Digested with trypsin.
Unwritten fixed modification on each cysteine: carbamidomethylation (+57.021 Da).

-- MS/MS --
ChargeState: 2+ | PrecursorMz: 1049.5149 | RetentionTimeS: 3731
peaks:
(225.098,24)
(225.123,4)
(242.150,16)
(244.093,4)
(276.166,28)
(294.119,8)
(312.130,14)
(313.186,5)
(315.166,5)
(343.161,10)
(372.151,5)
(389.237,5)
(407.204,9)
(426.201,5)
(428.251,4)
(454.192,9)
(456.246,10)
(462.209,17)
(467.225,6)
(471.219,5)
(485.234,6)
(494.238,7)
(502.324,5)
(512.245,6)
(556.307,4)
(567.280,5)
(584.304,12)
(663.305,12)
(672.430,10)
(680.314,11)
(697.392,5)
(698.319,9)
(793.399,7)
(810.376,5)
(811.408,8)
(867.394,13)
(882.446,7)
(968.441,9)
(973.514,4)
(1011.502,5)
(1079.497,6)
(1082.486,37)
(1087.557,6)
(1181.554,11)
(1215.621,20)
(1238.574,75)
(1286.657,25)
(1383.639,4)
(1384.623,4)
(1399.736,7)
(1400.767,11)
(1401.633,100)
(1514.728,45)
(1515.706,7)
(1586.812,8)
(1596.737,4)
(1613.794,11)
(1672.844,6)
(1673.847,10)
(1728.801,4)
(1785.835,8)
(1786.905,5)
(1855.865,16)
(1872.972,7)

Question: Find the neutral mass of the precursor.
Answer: 2097.015 Da = 2 × (m/z − 1.00728).

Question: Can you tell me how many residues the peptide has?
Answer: 21 residues long.

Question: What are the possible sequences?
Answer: IQAGDVIYGVNTGFGGSADTR (prob. 99%)

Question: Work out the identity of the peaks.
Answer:
b2-NH3: 225.123
b2: 242.150
int AGD: 244.093
y2: 276.166
b3: 313.186
int VNT: 315.166
int AGDV: 343.161
int QAGD: 372.151
b5-H2O: 467.225
b5: 485.234
a6: 556.307
b6-NH3: 567.280
b6: 584.304
y7: 663.305
b7: 697.392
y8: 810.376
y9: 867.394
y10: 968.441
y11: 1082.486
y12: 1181.554
y13: 1238.574
y14-H2O: 1383.639
y14-NH3: 1384.623
y14: 1401.633
y15: 1514.728
y16: 1613.794
y18: 1785.835
Apparently also in the isolation window: SHSISWIAGANGEDGLLLEK/2 at m/z 1049.04, with b2 225.098, b3 312.130, y3 389.237, y4 502.324, b5 512.245, y6 672.430, b7 811.408, b8 882.446, y9 973.514, y10 1087.557, y12 1215.621, y13 1286.657, y14 1399.736, y16 1672.844, y18 1872.972